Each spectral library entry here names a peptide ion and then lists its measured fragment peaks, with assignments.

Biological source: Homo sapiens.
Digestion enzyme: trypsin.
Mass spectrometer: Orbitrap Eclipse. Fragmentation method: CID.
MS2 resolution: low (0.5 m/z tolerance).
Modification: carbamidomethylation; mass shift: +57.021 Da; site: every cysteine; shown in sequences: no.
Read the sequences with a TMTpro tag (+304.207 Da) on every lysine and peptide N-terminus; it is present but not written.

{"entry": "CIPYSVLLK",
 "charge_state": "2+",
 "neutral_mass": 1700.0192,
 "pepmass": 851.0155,
 "peak_mz": [305.3, 330.1, 374.3, 437.3, 450.3, 451.4, 452.2, 464.4, 465.3, 466.3, 487.4, 550.4, 560.5, 563.4, 564.4, 577.5, 578.4, 579.2, 673.3, 675.3, 677.5, 678.3, 698.8, 735.2, 736.5, 776.6, 805.4, 810.4, 828.1, 838.5, 839.4, 863.6, 907.4, 925.5, 996.7, 1006.6, 1024.5, 1025.6, 1026.7, 1105.7, 1123.7, 1124.7, 1137.7, 1138.5, 1222.7, 1236.8, 1237.8, 1250.7, 1251.8, 1396.9, 1468.9, 1469.9, 1471.9, 1524.9, 1528.8, 1539.9, 1540.9, 1541.9, 1542.9, 1543.9, 1545.0, 1545.9, 1546.9, 1548.0],
 "rel": [1, 1, 7, 7, 1, 26, 2, 2, 41, 1, 7, 18, 1, 1, 19, 1, 56, 2, 1, 2, 22, 2, 3, 1, 4, 7, 1, 3, 1, 6, 1, 6, 2, 8, 1, 6, 15, 2, 5, 3, 100, 12, 23, 2, 1, 13, 1, 26, 2, 3, 3, 1, 6, 1, 1, 16, 24, 9, 7, 14, 18, 22, 20, 3],
 "label": ["", "", "", "a1", "", "y1", "y1 13C", "", "b1", "b1 13C", "", "a2", "", "", "y2", "", "b2", "b2 13C", "", "", "y3", "y3 13C", "", "", "", "y4", "", "", "", "b4", "b4 13C", "y5", "b5-H2O", "b5", "", "b6-H2O", "b6", "b6 13C", "y6", "y7-H2O", "y7", "y7 13C", "b7", "b7 13C", "", "y8", "y8 13C", "b8", "b8 13C", "", "", "", "", "", "", "", "", "", "", "", "", "", "", ""]}
Chance of being right: 99%